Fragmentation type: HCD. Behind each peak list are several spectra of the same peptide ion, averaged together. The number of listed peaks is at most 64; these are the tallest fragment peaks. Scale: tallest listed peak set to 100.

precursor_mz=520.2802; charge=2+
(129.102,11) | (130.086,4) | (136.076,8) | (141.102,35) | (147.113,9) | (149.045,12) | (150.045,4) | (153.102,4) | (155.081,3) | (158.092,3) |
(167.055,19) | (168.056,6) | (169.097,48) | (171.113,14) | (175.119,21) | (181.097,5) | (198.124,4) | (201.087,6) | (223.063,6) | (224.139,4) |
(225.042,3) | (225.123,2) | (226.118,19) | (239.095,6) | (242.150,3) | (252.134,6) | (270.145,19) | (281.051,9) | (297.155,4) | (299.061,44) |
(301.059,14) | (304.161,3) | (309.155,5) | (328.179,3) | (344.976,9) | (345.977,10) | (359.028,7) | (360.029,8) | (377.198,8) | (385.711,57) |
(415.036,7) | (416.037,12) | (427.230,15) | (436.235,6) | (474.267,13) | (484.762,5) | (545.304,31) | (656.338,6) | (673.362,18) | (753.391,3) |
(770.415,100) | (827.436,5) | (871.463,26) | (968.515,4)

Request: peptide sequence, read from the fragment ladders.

In neutral form, the 2+ precursor at m/z 520.2802 has a mass of 1038.546 Da.

y ladder, read from the C-terminal end, beginning with water plus a proton (19.018):
y1 175.119: +156.101 = R
y2 304.161: +129.042 = E
y4 474.267: +170.106 = a gap consistent with A + V, or G + L/I
y5 545.304: +71.037 = A
y6 673.362: +128.058 = Q
y7 770.415: +97.053 = P
y8 871.463: +101.048 = T
y9 968.515: +97.052 = P
MH+ - last y ion: 71.04 = A

Here is the b series, read from the N-terminus and starting from a proton (1.007):
b2 169.097: +168.090 = a gap consistent with A + P
b3 270.145: +101.048 = T

Combined: APTPQA[170.106]ER. These steps give only the mass of each gap.

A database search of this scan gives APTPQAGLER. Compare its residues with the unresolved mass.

GL accounts for the 170.106 gap (calc. 170.106).
Whole peptide: calculated 1038.546 Da, measured 1038.546.

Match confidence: 0.99
Peak labels:
a(2): 141.102
y(1)-NH3: 158.092
b(2): 169.097
int(GL): 171.113
y(1): 175.119
int(PQ-CO): 198.124
int(PQ): 226.118
a(3): 242.150
b(3)-H2O: 252.134
b(3): 270.145
int(PQA): 297.155
y(2): 304.161
y(6)-H2O 2+: 328.179
y(7)-NH3 2+: 377.198
y(7) 2+: 385.711
y(8)-H2O 2+: 427.230
y(8) 2+: 436.235
y(4): 474.267
y(9) 2+: 484.762
y(5): 545.304
y(6)-NH3: 656.338
y(6): 673.362
y(7)-NH3: 753.391
y(7): 770.415
y(8): 871.463
y(9): 968.515